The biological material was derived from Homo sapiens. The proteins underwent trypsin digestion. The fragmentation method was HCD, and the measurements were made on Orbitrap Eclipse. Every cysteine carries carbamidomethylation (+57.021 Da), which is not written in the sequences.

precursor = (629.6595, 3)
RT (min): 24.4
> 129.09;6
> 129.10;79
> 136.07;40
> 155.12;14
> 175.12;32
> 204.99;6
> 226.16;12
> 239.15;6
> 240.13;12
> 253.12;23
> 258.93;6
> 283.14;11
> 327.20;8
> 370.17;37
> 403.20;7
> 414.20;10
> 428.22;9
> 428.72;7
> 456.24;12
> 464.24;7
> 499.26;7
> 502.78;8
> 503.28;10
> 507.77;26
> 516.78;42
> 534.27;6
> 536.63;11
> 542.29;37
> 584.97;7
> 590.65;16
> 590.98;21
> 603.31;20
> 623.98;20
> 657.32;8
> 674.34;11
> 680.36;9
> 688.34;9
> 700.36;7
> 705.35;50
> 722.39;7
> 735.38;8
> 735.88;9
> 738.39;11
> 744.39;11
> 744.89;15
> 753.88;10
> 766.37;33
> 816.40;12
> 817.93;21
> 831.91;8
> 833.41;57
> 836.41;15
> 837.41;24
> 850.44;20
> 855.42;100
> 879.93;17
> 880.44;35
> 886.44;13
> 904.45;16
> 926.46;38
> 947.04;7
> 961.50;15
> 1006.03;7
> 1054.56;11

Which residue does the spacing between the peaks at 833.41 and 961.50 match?
The separation is 128.09, consistent with lysine (K) at residue mass 128.09.

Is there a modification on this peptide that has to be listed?
No, none.

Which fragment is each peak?
253.12 [y2 +YA], 657.32 [y5 +KEF], 855.42 [y7 +PT], 428.22 [y7++], 926.46 [y8 +A], 1054.56 [y9 +K], 879.93 [y16++], 226.16 [b2 +KP], 542.29 [b6], 705.35 [b7 +Y], 833.41 [b8 +Q], 961.50 [b9 +K], 516.78 [b10++ +A], 744.39 [b14++], 817.93 [b15++ +F], 837.41 [y7-H2O], 700.36 [y12-NH3++], 688.34 [b7-NH3], 816.40 [b8-NH3], 507.77 [b10-H2O++], 735.38 [b14-H2O++], 735.88 [b14-NH3++], 623.98 [precursor-NH3+++], 327.20 [internal PTK], 414.20 [internal PSSAA], 456.24 [internal PTKE], 603.31 [internal PTKEF], 766.37 [internal PTKEFY], 136.07 [immonium Y], 744.89 [b14++ iso1], 880.44 [y16++ iso1]

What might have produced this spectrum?
KPSSAAYQKAPTKEFYA 99%

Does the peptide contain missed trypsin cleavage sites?
The sequence shows 2: after K9 and K13.

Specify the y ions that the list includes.
y2, y5, y7, y8, y9 and y16.